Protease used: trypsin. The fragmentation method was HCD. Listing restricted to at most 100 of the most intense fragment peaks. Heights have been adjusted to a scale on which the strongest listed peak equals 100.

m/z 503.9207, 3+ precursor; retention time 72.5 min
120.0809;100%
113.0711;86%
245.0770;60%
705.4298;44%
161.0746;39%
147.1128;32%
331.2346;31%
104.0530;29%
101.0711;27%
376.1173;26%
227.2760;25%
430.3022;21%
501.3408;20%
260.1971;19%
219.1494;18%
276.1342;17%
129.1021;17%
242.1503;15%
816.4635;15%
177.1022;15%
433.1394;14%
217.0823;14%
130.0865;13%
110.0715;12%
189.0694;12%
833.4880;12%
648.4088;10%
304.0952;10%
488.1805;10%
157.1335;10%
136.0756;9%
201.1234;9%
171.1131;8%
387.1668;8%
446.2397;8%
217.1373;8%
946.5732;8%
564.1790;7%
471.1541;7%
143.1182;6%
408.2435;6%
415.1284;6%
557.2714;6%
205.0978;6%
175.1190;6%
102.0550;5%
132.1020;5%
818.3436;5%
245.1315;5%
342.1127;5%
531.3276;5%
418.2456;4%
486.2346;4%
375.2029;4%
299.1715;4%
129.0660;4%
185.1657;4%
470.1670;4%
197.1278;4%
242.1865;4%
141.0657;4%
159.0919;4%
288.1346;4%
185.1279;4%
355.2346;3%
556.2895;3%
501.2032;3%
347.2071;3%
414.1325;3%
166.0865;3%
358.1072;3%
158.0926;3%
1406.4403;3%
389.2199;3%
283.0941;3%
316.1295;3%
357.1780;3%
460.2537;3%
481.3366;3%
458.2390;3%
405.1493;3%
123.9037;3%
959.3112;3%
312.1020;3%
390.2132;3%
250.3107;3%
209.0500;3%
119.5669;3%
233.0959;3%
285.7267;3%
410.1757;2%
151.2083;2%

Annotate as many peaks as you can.
147.1128	y1
260.1971	y2
331.2346	y3
430.3022	y4
501.3408	y5
648.4088	y6
705.4298	y7
833.4880	y8
946.5732	y9
189.0694	b2
304.0952	b3
433.1394	b4
564.1790	b5
129.1021	y1-H2O
130.0865	y1-NH3
242.1865	y2-H2O
816.4635	y8-NH3
415.1284	b4-H2O
161.0746	a2
143.1182	internal AV-CO
157.1335	internal AL-CO
171.1131	internal AV
177.1022	internal GF-CO
185.1279	internal AL
205.0978	internal GF
217.0823	internal DE-CO
217.1373	internal ML-CO
242.1503	internal LQ
245.0770	internal DE
245.1315	internal ML
276.1342	internal GFA
299.1715	internal LQG
355.2346	internal AVAL
358.1072	internal MDE-H2O
375.2029	internal GFAV
376.1173	internal MDE
389.2199	internal FAVA
446.2397	internal LQGF
101.0711	imm. Q
102.0550	imm. E
104.0530	imm. M
120.0809	imm. F

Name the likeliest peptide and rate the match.
GMDEMLQGFAVALK
Certainty: firm
Other contenders: none